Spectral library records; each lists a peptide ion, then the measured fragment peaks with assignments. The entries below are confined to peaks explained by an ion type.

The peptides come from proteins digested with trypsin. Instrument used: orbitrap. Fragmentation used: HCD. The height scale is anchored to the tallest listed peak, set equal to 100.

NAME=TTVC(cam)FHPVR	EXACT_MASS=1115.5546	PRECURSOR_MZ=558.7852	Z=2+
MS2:
110.071,36 imm. H
120.080,5 imm. F
133.043,19 imm. C(cam)
169.133,4 int PV-CO
175.105,45 a2
175.120,40 y1
185.091,63 b2-H2O
197.127,4 int PV
203.102,55 b2
260.106,5 int VC(cam)
284.160,20 b3-H2O
371.238,80 y3
408.200,30 y6(2+)
445.165,15 int C(cam)FH
457.734,21 y7(2+)
508.301,43 y4
544.228,6 int VC(cam)FH
655.362,51 y5
815.396,100 y6
914.466,52 y7
Match confidence: 99%

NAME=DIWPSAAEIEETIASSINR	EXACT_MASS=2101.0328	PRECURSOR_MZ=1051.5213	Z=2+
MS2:
143.082,7 int AA
159.092,100 imm. W
201.124,11 a2
212.103,7 int SAA-H2O
229.118,7 b2
230.114,6 int SAA
238.119,8 int PSA-H2O
256.131,6 int PSA
327.167,10 int PSAA
415.195,10 b3
456.209,17 int PSAAE
489.277,11 y4
569.293,14 int PSAAEI
576.311,16 y5
647.347,26 y6
670.321,10 b6
760.431,10 y7
835.425,7 y16-H2O(2+)
844.429,48 y16(2+)
861.477,16 y8
870.404,6 b8
937.469,30 y17(2+)
990.524,18 y9
1042.517,5 precursor-H2O(2+)
1119.564,43 y10
1232.653,30 y11
1361.690,29 y12
1432.725,32 y13
1503.759,12 y14
1590.797,14 y15
1687.857,59 y16
Match confidence: 99%

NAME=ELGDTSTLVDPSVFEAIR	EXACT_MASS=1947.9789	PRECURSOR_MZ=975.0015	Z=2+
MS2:
120.080,7 imm. F
175.118,8 y1
215.139,14 a2
225.123,9 b2-H2O
359.242,5 y3
397.172,6 b4-H2O
498.221,22 b5-H2O
635.346,9 y5
817.389,8 b8
918.503,100 y8
1033.531,60 y9
1132.600,53 y10
1245.680,26 y11
1346.723,20 y12
1433.763,23 y13
1534.800,7 y14
Match confidence: 99%